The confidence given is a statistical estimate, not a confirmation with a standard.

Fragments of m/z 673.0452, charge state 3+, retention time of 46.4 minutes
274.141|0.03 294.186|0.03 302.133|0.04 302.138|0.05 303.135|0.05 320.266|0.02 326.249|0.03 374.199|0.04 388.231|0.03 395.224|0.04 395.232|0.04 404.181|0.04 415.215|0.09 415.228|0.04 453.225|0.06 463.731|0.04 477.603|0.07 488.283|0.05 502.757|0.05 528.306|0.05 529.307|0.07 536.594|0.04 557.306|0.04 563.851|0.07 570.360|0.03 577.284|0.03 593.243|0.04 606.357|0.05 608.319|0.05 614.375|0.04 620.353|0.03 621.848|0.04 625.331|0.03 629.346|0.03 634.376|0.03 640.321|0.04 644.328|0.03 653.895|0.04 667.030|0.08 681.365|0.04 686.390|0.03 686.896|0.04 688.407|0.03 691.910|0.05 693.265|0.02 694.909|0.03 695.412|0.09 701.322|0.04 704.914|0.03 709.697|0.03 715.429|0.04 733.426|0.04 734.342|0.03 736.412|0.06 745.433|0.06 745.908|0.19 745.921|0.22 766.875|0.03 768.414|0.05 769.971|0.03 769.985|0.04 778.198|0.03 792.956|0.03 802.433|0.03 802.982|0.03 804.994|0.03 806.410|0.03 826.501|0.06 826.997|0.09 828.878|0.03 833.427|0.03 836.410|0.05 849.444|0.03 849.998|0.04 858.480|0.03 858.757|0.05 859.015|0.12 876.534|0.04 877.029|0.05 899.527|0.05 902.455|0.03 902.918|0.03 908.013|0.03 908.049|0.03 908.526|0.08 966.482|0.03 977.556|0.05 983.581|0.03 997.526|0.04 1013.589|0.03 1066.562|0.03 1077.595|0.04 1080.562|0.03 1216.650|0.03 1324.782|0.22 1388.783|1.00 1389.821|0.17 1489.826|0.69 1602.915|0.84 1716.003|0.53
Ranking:
- SDVIITPTITKDIVNIM(ox)K (90%)
Molecular formula: C89H157N21O29S | Theoretical neutral mass: 2016.1177 Da | Intensity explained: 53% | Bonds covered: 8 of 17 | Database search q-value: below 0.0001 | Precursor neutral mass: 2016.114 Da
Peaks accounted for:
a_3: 274.14
b_3: 302.13
b_4: 415.22
b_5: 528.31
y_5: 620.35
b_6: 629.35
precursor-H2O+++: 667.03
y_12-NH3++: 686.39
y_12-NH3++ 13C: 686.90
y_6: 733.43
y_13-H2O++: 736.41
y_13++: 745.43
y_14-H2O++: 792.96
y_15-NH3++: 850.00
y_16-NH3++: 899.53
y_16++: 908.05
y_9: 1077.60
y_12-CH4SO: 1324.78
y_12: 1388.78
y_13: 1489.83
y_14: 1602.92
y_15: 1716.00

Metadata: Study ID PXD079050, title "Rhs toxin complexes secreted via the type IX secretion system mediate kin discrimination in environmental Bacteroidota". The sample comes from Chryseobacterium nematophagum. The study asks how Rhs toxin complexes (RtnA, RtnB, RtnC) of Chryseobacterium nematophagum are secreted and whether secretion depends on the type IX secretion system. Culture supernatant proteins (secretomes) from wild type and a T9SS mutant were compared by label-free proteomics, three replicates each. Sample details: material: culture supernatant (secreted proteins); genotype: wild type; time: overnight culture; extract: TCA precipitation. The proteins had been digested by trypsin. The experiment used timsTOF HT as its mass spectrometer.